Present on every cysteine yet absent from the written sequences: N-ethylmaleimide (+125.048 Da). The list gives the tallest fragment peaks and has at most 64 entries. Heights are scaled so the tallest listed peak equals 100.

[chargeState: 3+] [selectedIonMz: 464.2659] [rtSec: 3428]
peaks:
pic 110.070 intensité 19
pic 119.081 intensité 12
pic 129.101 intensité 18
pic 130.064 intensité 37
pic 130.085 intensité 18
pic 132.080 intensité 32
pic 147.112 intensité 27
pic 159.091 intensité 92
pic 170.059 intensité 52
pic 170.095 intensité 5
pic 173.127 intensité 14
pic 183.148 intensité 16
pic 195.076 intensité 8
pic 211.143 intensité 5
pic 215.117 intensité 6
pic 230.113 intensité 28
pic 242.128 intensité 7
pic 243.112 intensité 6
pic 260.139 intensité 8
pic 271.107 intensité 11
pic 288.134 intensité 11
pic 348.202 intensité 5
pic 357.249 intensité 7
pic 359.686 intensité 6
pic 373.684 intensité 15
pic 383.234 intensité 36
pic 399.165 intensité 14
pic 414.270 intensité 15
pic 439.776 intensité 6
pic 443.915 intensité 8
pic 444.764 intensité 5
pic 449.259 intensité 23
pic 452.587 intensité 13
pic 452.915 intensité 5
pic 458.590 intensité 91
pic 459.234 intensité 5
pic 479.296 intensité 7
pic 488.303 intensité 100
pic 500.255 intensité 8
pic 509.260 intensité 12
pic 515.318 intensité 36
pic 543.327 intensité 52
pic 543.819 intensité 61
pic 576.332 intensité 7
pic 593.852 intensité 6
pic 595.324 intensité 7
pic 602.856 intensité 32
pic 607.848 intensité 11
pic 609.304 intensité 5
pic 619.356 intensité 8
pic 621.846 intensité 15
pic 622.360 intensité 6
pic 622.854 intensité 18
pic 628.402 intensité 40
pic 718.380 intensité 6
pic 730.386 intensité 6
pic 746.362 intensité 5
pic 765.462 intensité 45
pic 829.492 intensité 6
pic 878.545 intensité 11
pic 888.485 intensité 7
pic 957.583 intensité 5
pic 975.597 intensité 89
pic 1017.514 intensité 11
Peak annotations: y1 +K = 147.112 | y3 +PL = 357.249 | y4 +G = 414.270 | y5 +T = 515.318 | y6 +L = 628.402 | y7 +H = 765.462 | y7(2+) = 383.234 | y8 +I = 878.545 | y8(2+) = 439.776 | y9 +P = 975.597 | y9(2+) = 488.303 | y11(2+) +TQ = 602.856 | b2 +WT = 288.134 | y1-H2O = 129.101 | y1-NH3 = 130.085 | y9-H2O = 957.583 | y9-H2O(2+) = 479.296 | y10-H2O(2+) = 543.327 | y10-NH3(2+) = 543.819 | y11-H2O(2+) = 593.852 | b3-NH3 = 399.165 | b5-NH3 = 609.304 | b6-NH3 = 746.362 | b6-NH3(2+) = 373.684 | b9-NH3 = 1017.514 | b9-NH3(2+) = 509.260 | a2 = 260.139 | precursor-NH3(3+) = 458.590 | internal-PI-CO = 183.148 | internal-PI = 211.143 | internal-TQ = 230.113 | internal-PIH = 348.202 | internal-PIHLTG = 619.356 | H immonium = 110.070 | W immonium = 159.091
Best hit: WTQPIHLTGPLK
How sure: 0.99
Runners-up: none in contention
Mods: none
Mass error: -0.7 ppm
Intensity explained: 73%
Backbone bonds with an ion: 10 of 11
Measured neutral mass: 1389.776 Da
Order not fixed by the main ion series: P10-L11

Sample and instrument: Organisms in this study: Yarrowia lipolytica and Rhodotorula toruloides. Sample details: strain: IFO0880; material: cells; method: label-free data-dependent acquisition, Orbitrap Fusion Lumos. Digestion was done with trypsin. Peptide fragmentation: HCD.